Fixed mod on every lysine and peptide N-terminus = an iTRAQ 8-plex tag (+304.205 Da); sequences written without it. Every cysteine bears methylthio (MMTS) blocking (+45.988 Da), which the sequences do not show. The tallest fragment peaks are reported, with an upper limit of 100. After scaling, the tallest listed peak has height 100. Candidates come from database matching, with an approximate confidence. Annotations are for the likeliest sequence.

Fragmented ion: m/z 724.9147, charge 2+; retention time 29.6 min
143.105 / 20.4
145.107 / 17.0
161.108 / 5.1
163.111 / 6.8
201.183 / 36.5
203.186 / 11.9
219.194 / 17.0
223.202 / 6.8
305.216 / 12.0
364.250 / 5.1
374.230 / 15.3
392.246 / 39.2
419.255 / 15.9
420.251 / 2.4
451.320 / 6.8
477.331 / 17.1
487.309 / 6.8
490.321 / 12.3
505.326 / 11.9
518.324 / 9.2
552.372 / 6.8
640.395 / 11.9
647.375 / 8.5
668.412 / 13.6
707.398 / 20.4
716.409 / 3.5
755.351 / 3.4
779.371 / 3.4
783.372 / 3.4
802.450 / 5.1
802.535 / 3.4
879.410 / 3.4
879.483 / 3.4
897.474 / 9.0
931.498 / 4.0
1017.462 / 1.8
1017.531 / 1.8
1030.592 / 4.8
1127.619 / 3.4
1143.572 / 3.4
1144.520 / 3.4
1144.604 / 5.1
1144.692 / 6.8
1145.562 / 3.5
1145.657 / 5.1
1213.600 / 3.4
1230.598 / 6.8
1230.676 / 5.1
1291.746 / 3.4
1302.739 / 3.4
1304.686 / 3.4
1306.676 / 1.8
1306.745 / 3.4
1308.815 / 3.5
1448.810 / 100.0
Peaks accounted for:
m/z 451.320: y1
m/z 552.372: y2
m/z 802.450: y4
m/z 931.498: y5
m/z 1030.592: y6
m/z 419.255: b1
m/z 518.324: b2
m/z 647.375: b3
m/z 897.474: b5
m/z 490.321: a2
m/z 716.409: precursor-NH3++
m/z 305.216: intact tag
Assignment: NVESYTK, probability 98%
PTMs: only the fixed ones
Matched intensity: 18%
Bonds covered: 5 of 6
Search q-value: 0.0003
Neutral mass: 1447.815 Da

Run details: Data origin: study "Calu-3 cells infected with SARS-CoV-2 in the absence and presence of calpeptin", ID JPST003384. Organism: Homo sapiens. Experimental condition: strain: Calu-3; material: cells. The sample was digested using trypsin. Run on TripleTOF 5600.